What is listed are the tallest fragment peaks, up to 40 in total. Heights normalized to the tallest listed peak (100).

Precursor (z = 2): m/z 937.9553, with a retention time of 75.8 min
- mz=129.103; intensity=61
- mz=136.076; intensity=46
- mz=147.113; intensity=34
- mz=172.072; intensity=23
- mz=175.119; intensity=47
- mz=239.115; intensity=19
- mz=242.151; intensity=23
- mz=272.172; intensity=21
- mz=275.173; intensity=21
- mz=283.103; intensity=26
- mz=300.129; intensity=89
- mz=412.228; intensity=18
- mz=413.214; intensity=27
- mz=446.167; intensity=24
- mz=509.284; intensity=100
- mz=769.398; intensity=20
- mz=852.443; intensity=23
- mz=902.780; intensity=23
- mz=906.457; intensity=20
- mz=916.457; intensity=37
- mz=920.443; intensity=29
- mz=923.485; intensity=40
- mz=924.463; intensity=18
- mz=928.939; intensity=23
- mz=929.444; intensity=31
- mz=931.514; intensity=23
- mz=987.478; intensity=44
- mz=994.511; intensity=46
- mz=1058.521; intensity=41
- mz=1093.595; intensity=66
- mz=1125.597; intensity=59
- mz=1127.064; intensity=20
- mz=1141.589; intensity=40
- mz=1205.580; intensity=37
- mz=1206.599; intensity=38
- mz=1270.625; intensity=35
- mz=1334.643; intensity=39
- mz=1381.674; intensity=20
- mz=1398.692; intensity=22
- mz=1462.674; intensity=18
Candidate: GNQLQEFAAM[Oxidation]LM[Oxidation]PHQK (near certain, 99%)
Modified residues: oxidation on M10 and oxidation on M12 | Calculated monoisotopic mass: 1873.8815 Da | Error: +7.8 ppm | Bonds covered: 12 of 15 | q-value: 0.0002 | Source protein: COP9 signalosome complex subunit 4 (COPS4, Q9BT78) | Protein positions: 275-290 | Species: Homo sapiens | Precursor neutral mass: 1873.896 Da
Peaks accounted for: 509.284 y4 | 300.129 b3 | 129.103 y1-18 | 994.511 y9-64 | 987.478 y8 | 1058.521 y9 | 1141.589 y10-64 | 1334.643 y11 | 1205.580 y10 | 1270.625 y11-64 | 147.113 y1 | 929.444 p-17^2 | 413.214 b4 | 283.103 b3-17 | 172.072 b2 | 852.443 y7-64 | 928.939 p-18^2 | 242.151 internal-QL | 1398.692 y12-64 | 275.173 y2 | 769.398 y6 | 1462.674 y12 | 412.228 y3

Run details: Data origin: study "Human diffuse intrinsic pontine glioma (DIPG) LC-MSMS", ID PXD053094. Sample source (organism): Homo sapiens. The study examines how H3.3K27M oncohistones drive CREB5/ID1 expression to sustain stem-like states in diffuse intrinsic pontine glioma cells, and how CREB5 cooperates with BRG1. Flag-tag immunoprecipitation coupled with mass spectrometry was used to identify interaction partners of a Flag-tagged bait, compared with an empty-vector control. Sample conditions: material: anti-Flag immunoprecipitate from whole-cell lysate; extract: Flag affinity pull-down, SDS-PAGE gel bands. Digested with trypsin. Spectra were acquired by HCD fragmentation; the instrument was Q Exactive HF.